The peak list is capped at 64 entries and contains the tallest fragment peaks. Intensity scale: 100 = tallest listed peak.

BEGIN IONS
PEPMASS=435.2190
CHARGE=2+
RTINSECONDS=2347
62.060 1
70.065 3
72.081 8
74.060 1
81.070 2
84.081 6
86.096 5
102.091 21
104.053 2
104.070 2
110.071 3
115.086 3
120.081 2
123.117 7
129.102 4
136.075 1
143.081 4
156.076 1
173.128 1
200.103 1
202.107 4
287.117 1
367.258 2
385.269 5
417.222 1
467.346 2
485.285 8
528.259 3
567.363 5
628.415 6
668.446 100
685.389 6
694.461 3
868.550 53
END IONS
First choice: AAAQGLAHM
How sure: 90%
Monoisotopic mass: 868.4225 Da | Explained intensity: 8% | Cleavages seen: 3 of 8 | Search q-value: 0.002 | Protein match: StAR-related lipid transfer protein 13 (STARD13, Q9Y3M8) | Residues: 852-860 | Stretches of unproven order: A3-Q4, G5-A7, H8-M9
Matched peaks: imm. L/I (86.096), b2+ (143.081), imm. H (110.071), a2+ (115.086), y5+ (528.259), imm. M (104.053), y2+ (287.117)

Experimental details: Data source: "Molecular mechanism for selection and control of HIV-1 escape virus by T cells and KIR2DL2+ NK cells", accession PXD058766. Species listed for the study: Homo sapiens and Human immunodeficiency virus 1. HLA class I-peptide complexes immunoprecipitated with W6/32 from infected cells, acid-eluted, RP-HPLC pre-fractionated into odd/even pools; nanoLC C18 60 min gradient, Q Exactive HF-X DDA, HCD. Experimental condition: strain: CD4.221-C*12:02; material: B lymphoblastoid cells; treatment: HIV-1 NL4-3 infection; genotype: virus wild type; time: 3 days post infection; extract: HLA class I peptides (W6/32 immunoprecipitation); fraction: odd fraction pool. These peptides were analyzed without prior protease digestion.